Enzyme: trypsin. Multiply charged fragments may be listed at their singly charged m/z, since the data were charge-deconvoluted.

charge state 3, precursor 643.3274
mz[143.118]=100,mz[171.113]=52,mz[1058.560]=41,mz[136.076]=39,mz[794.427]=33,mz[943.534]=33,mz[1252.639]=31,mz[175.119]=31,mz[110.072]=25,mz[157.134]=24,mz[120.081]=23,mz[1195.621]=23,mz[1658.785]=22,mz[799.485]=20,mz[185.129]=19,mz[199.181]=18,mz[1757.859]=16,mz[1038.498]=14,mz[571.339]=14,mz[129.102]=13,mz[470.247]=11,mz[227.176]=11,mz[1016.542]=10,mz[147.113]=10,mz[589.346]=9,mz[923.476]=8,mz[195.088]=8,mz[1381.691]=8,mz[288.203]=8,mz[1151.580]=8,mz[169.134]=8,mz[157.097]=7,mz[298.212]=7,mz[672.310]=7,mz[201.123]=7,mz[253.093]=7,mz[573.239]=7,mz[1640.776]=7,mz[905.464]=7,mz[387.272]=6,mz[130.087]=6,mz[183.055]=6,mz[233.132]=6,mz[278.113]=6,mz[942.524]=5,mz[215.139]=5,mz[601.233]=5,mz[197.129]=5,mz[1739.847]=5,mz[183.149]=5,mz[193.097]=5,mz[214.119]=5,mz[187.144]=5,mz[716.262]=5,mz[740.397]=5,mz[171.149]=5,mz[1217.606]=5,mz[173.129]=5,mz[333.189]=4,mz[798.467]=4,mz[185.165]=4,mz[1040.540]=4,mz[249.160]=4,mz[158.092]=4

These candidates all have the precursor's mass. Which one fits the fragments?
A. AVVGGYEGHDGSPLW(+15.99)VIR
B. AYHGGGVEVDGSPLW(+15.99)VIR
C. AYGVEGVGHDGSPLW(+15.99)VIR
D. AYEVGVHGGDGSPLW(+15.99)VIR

AVVGGYEGHDGSPLW(+15.99)VIR (A).

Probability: 0.90
Peaks accounted for: 175.12: y1; 288.20: y2; 387.27: y3; 589.35: y4; 799.49: y6; 943.53: y8; 1058.56: y9; 1195.62: y10; 1252.64: y11; 1381.69: y12; 1658.79: y15; 1757.86: y16; 171.11: b2; 1640.78: b16; 158.09: y1-NH3; 571.34: y4-H2O; 1739.85: y16-H2O; 143.12: a2; 129.10: internal-VG-CO; 157.10: internal-VG; 195.09: internal-GH; 214.12: internal-VGG; 253.09: internal-HD; 278.11: internal-GGY; 110.07: imm(H); 136.08: imm(Y)